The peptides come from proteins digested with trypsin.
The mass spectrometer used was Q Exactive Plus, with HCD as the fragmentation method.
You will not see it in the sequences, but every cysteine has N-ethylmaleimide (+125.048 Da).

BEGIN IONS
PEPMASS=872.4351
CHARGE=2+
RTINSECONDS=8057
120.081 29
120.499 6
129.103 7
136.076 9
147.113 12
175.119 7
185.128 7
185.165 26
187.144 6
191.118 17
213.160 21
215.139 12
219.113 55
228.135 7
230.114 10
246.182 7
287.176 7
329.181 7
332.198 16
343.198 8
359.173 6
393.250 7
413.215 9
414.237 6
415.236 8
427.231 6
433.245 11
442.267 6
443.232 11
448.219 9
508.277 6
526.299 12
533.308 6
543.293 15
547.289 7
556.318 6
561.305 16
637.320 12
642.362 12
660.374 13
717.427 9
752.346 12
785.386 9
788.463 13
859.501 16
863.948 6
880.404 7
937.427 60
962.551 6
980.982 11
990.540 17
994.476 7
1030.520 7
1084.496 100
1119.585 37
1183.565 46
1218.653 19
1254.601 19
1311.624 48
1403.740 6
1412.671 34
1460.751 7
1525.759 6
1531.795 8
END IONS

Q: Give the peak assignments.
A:
| m/z | ion |
|---|---|
| 120.08 | imm F |
| 129.10 | y_1-18 |
| 147.11 | y_1 |
| 185.13 | internal AL |
| 187.14 | internal LT-28 |
| 191.12 | a_2 |
| 215.14 | internal LT |
| 219.11 | b_2 |
| 228.14 | internal GAV |
| 230.11 | internal TGA |
| 246.18 | y_2 |
| 329.18 | internal TGAV |
| 332.20 | b_3 |
| 343.20 | internal ALTG |
| 393.25 | y_3 |
| 415.24 | b_4-18 |
| 433.25 | b_4 |
| 508.28 | y_4 |
| 533.31 | a_6 |
| 543.29 | b_6-18 |
| 561.31 | b_6 |
| 637.32 | y_5 |
| 642.36 | b_7-18 |
| 660.37 | b_7 |
| 752.35 | y_6 |
| 880.40 | y_7 |
| 937.43 | y_8 |
| 1084.50 | y_9 |
| 1183.57 | y_10 |
| 1254.60 | y_11 |
| 1311.62 | y_12 |
| 1412.67 | y_13 |
| 1525.76 | y_14 |

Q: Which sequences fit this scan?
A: FALTGAVFGQDEDFVK, 99%

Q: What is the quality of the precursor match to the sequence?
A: Against the calculated m/z of 872.4331, the error is +2.3 ppm.

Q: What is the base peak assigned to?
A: The m/z 1084.496 peak is y_9, meaning the last 9 residues (FGQDEDFVK), charge 1+.

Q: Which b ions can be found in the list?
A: b2, b3, b4, b6 and b7.

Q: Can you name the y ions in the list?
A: y1, y2, y3, y4, y5, y6, y7, y8, y9, y10, y11, y12, y13 and y14.